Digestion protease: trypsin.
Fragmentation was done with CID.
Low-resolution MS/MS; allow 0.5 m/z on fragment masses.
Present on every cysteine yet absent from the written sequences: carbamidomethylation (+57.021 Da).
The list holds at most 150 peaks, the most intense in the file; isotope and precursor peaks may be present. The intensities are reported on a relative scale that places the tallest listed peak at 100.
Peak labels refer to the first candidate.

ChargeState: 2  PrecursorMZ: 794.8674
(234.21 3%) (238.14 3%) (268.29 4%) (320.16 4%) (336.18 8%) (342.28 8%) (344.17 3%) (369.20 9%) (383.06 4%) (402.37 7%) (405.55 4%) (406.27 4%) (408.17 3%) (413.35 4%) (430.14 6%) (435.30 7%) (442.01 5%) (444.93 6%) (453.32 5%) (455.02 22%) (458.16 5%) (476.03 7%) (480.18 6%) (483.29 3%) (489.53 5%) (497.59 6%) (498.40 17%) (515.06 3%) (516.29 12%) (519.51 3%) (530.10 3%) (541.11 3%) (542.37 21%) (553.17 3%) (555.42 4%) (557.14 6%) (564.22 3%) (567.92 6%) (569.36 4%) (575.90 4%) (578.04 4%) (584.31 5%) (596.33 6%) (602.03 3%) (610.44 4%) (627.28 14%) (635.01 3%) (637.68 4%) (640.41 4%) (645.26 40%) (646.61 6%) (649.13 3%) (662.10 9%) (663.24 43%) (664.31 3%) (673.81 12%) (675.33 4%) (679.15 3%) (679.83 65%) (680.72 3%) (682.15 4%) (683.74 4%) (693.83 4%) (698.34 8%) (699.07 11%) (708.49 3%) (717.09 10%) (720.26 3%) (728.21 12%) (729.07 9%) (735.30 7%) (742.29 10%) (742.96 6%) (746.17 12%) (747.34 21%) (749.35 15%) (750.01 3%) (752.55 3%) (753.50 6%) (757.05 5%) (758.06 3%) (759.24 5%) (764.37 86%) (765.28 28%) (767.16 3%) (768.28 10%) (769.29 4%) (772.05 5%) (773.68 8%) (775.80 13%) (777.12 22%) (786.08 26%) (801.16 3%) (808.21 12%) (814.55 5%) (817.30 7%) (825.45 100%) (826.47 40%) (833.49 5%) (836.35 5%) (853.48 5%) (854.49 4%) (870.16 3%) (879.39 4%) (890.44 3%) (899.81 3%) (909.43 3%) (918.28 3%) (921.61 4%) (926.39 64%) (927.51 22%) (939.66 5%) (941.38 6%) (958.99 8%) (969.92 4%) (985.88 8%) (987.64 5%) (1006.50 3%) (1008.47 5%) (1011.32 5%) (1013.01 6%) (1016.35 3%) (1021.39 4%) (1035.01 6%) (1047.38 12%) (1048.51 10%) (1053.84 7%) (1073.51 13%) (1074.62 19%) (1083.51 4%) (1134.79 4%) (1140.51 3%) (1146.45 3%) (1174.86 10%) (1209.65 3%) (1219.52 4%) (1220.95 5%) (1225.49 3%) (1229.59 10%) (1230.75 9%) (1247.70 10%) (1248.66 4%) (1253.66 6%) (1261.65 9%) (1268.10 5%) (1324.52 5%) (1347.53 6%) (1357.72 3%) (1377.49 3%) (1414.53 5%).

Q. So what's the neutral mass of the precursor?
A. 1587.720 Da, obtained as 2 × (m/z − 1.00728).

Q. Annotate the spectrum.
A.
  342.28 y3
  542.37 y5
  728.21 y6
  825.45 y7
  926.39 y8
  1073.51 y9
  1261.65 y11
  679.83 y12++
  516.29 b5
  663.24 b6
  764.37 b7
  1047.38 b9
  1247.70 b11
  742.29 b13++
  645.26 b6-H2O
  746.17 b7-H2O
  1229.59 b11-H2O
  455.02 y4 or y8-H2O++
  786.08 precursor-H2O++
  664.31 b6 M+1
  765.28 b7 M+1
  826.47 y7 M+1
  927.51 y8 M+1
  1048.51 b9 M+1
  1230.75 b11-H2O M+1
  1248.66 b11 M+1

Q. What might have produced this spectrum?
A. {"DDPSTFTPWSIHVS": "almost certain, 99%"}

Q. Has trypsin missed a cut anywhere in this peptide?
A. No missed cleavages.

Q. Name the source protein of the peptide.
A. Aldehyde oxidase 4 (Aox4, Q3TYQ9), residues 1323 to 1336.

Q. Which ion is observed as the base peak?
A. Ion y7 is the peak at m/z 825.45: the last 7 residues (PWSIHVS), charge 1+.

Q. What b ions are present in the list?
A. b5, b6, b7, b9, b11 and b13.